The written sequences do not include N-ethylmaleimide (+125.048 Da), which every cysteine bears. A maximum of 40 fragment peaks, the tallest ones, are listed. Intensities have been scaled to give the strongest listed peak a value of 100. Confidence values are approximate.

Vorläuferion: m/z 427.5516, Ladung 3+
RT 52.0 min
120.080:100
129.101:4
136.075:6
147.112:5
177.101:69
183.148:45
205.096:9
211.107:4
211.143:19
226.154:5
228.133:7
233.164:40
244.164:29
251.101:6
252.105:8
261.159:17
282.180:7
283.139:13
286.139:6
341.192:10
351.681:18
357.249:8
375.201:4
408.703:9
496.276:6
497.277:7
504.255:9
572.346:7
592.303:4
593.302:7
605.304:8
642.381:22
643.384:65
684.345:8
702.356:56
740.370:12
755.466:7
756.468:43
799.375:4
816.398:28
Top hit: GFFLNPTYHGK - 99%
Modifications: none; Mass error: -1.5 ppm; Explained intensity: 56%; Bond coverage: 7 of 10; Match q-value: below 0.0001; Specificity: one end was not made by the enzyme; Order not shown by the fragments: G1-F2, F3-L4, H9-G10
Peak identities: {"immonium F": 120.080, "y1-H2O": 129.101, "immonium Y": 136.075, "y1": 147.112, "a2": 177.101, "b2": 205.096, "internal LN": 228.133, "internal FL-CO": 233.164, "internal FL": 261.159, "y3": 341.192, "y6^2": 351.681, "internal FLN": 375.201, "y7^2": 408.703, "y4": 504.255, "y5": 605.304, "y6-H2O": 684.345, "y6": 702.356, "y7-NH3": 799.375, "y7": 816.398}

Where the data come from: The study's record names Yarrowia lipolytica and Rhodotorula toruloides. The sample: strain: IFO0880; material: cells; method: label-free data-dependent acquisition, Orbitrap Fusion Lumos. Proteolytic enzyme: trypsin. The data were collected using HCD fragmentation.